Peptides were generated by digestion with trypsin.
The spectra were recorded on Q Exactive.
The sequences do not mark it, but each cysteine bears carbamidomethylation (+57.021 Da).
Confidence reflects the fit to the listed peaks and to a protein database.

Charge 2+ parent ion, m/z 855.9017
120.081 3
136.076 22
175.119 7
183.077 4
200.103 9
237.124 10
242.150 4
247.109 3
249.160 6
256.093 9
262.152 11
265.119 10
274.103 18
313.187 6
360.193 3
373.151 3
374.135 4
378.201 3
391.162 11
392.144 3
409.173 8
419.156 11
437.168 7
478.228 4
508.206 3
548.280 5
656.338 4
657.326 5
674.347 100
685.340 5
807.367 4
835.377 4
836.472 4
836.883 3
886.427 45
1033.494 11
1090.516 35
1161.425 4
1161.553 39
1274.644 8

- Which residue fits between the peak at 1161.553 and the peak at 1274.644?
  The spacing comes out at 113.091. That corresponds to leucine or isoleucine (L/I), residue mass 113.084.

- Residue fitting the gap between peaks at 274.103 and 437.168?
  The interval measures 163.065 and matches tyrosine (Y), residue mass 163.063.

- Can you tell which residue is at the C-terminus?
  That is arginine (R).

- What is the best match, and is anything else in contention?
  GDTYIAGFPDPVSESR
Reliability: 99%

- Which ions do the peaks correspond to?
  - 120.081: immonium F
- 136.076: immonium Y
- 175.119: y1
- 237.124: TY-28 internal
- 242.150: IAG internal
- 247.109: TY-18 internal
- 256.093: b3-18
- 262.152: y2
- 265.119: TY internal
- 274.103: b3
- 360.193: TYI-18 internal
- 378.201: TYI internal
- 409.173: a4
- 419.156: b4-18
- 437.168: b4
- 478.228: y4
- 656.338: y6-18
- 657.326: y6-17
- 674.347: y6
- 807.367: b8-18
- 886.427: y8
- 1033.494: y9
- 1090.516: y10
- 1161.553: y11
- 1274.644: y12

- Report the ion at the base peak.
  m/z 674.347 is assigned as y6, that is, the last 6 residues (PVSESR), charge 1+.

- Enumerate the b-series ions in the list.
  b3 and b4.

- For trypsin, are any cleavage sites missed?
  None.

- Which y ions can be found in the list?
  y1, y2, y4, y6, y8, y9, y10, y11 and y12.